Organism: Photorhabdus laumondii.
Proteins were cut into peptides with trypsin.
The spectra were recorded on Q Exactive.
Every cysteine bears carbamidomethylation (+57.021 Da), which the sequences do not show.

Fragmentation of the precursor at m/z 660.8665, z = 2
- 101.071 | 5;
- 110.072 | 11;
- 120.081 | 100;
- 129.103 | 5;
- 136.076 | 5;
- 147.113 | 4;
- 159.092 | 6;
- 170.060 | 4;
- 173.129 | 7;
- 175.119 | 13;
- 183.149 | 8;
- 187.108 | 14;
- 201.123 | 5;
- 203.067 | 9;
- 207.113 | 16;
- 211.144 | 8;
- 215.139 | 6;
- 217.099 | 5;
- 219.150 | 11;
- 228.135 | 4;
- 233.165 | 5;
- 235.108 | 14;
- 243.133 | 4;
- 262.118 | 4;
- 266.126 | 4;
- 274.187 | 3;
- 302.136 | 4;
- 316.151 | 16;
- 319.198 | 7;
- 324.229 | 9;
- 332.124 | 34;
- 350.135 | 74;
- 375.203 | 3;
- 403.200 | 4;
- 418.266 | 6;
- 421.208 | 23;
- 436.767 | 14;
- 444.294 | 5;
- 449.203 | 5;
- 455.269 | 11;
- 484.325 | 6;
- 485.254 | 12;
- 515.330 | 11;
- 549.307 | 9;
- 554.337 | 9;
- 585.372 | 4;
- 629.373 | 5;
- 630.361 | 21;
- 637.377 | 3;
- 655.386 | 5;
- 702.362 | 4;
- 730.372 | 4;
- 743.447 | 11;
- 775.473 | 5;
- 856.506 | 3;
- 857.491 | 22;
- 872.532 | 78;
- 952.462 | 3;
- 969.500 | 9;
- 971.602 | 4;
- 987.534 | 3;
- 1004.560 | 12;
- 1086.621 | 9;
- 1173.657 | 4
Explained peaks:
mz,ion
147.11,y1
319.20,y3
418.27,y4
549.31,y5
775.47,y7
872.53,y8
436.77,y8^2
971.60,y9
1086.62,y10
1173.66,y11
235.11,b2
350.14,b3
449.20,b4
129.10,y1-H2O
201.12,y2-NH3
217.10,b2-H2O
332.12,b3-H2O
207.11,a2
421.21,a4
183.15,int(PI-CO)
203.07,int(SD)
211.14,int(PI)
302.14,int(SDV)
324.23,int(PII)
403.20,int(MVTA)
455.27,int(PIIM)
554.34,int(PIIMV)
655.39,int(PIIMVT)
120.08,immonium F
Suggested sequence: FSDVPIIMVTAK
Certainty: 99%
Not ruled out: nothing close
Elemental formula: C61H101N13O17S
Calculated monoisotopic mass: 1319.7159 Da
Share of listed intensity explained: 65%
Observed mass: 1319.718 Da